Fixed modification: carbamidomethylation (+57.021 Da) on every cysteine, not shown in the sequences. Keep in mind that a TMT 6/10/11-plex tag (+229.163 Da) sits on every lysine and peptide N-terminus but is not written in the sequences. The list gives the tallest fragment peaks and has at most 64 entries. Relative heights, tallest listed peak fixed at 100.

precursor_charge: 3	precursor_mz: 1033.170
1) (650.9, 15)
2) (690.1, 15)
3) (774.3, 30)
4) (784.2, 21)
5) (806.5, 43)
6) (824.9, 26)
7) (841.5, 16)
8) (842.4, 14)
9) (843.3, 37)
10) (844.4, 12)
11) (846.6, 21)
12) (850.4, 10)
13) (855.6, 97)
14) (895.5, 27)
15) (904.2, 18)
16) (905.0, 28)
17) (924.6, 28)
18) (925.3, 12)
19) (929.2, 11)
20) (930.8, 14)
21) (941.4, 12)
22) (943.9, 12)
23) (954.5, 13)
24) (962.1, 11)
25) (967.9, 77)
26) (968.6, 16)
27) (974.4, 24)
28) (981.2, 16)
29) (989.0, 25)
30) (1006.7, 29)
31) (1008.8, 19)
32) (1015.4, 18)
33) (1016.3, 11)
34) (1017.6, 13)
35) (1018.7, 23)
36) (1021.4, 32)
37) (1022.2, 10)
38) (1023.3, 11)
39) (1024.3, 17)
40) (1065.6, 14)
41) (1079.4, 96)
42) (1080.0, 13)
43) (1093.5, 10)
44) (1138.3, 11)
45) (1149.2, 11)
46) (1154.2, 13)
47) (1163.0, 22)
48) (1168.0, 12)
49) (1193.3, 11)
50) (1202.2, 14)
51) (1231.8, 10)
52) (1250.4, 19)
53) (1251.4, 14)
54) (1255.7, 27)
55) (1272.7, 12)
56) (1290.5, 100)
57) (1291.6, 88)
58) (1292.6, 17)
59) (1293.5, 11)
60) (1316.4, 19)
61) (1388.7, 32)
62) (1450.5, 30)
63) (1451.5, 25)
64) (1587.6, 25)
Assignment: not identified
Observed mass: 3096.488 Da

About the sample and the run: The material is from Homo sapiens. Conditions of this sample: material: liver biopsy; clinical group: chronic hepatitis C virus infection; treatment: before and after direct-acting antiviral therapy mixed in TMT plex. MS instrument: Orbitrap Fusion. Low-resolution MS/MS; allow 0.5 m/z on fragment masses.